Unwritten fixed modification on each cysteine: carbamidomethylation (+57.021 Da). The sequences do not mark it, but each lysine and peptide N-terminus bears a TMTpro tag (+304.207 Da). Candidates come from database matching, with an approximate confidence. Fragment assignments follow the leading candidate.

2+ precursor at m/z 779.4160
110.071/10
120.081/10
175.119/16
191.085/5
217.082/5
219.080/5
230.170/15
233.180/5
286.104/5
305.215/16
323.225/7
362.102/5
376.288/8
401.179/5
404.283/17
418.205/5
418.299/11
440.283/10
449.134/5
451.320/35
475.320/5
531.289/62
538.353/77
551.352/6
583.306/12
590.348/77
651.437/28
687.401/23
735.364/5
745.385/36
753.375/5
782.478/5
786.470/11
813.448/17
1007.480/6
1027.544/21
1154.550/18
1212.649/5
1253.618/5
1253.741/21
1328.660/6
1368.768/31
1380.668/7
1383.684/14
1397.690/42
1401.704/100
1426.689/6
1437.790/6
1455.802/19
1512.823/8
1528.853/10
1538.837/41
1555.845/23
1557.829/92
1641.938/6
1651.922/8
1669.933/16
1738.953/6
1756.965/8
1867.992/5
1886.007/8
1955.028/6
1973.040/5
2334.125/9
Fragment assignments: 175.119 y1 +R, 418.205 y4 +GGE, 531.289 y5 +I, 745.385 y7 +VD, 1007.480 y9 +FD, 1154.550 y10 +F, 404.283 b1 +V, 551.352 b2 +F, 813.448 b4 +FD, 1027.544 b6 +VD, 401.179 y4-NH3, 376.288 a1, 1557.829 p, 120.081 immonium F, 305.215 whole tag
Match: VFFDVDIGGER
Match confidence: secure
Monoisotopic mass: 1556.8159 Da
Mass error: +1.0 ppm
Cleavages seen: 6 of 10
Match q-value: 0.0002

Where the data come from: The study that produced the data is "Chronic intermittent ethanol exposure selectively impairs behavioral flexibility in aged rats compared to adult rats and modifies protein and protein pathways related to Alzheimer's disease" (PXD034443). Taxonomy: Rattus norvegicus. Recorded for this sample: material: hippocampus; time: young adult (8 weeks old at start); tmt mix: ethanol gavage and water gavage rats; fraction: 3. Protein cleavage by trypsin. Recorded on Q Exactive HF.